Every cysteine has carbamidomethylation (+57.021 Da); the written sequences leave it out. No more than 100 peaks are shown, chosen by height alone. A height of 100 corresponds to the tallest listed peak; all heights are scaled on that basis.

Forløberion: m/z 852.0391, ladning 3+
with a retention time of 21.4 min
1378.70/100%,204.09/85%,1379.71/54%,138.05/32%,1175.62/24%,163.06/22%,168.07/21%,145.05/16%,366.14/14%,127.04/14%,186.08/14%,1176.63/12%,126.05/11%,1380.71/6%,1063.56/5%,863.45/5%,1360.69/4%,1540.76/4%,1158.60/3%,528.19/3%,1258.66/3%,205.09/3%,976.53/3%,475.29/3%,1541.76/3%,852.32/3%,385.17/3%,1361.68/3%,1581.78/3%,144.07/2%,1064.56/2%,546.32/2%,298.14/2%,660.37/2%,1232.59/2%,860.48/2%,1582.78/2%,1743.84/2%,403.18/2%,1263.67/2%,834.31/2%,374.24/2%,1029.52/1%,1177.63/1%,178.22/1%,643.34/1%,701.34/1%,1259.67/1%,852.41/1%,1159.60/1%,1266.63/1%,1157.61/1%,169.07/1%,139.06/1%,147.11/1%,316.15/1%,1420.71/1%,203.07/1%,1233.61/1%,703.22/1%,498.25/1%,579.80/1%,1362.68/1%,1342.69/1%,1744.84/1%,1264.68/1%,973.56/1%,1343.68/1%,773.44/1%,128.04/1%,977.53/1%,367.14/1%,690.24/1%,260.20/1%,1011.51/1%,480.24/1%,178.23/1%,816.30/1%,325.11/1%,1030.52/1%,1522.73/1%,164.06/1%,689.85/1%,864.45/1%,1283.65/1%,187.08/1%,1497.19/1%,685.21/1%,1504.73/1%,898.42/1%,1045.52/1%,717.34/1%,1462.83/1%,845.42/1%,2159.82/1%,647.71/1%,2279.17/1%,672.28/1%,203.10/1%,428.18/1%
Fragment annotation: y1 +K at 147.11, y3 +NI at 374.24, y4 +T at 475.29, y5 +A at 546.32, y6 +N at 660.37, y8 +SI at 860.48, b3 +DSL at 316.15, b4 +S at 403.18, b7 +INA at 701.34, b10 +TNI at 1029.52, y6-NH3 at 643.34, b3-H2O at 298.14, b4-H2O at 385.17, HexNAc fragment at 138.05, HexNAc fragment at 144.07, HexNAc-2H2O at 168.07, HexNAc-H2O at 186.08, HexNAc at 204.09, HexHexNAc at 366.14, Hex2HexNAc at 528.19, Y0 at 1175.62, Y1 at 1378.70, Y2 at 1581.78, Y3 at 1743.84, HexNAc fragment iso1 at 139.06, HexNAc-2H2O iso1 at 169.07, HexNAc-H2O iso1 at 187.08, HexNAc iso1 at 205.09, HexHexNAc iso1 at 367.14, b10 iso1 at 1030.52, Y0 iso1 at 1176.63, Y0 iso2 at 1177.63, Y1 iso1 at 1379.71, Y1 iso2 at 1380.71, Y2 iso1 at 1582.78, Y3 iso1 at 1744.84
Candidate: DSLSIN[+1378.4757]ATNIK
Est. probability: 0.90
PTMs: an N-glycan of composition HexNAc2Hex6 on N6; Molecular formula: C101H172N16O59; Precursor error: +0.2 ppm; Share of listed intensity explained: 75%; Precursor neutral mass: 2553.095 Da

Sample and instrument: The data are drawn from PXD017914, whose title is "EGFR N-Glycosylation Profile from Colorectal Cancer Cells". Source organism: Homo sapiens. Sample conditions: material: EGFR immunoprecipitate from colorectal cancer cells (in-gel digest); extract: EGFR immunoprecipitation, ~170 kDa gel band. Peptides were produced with trypsin as the protease. The peptide ions were fragmented by HCD; the mass spectrometer was Orbitrap Fusion.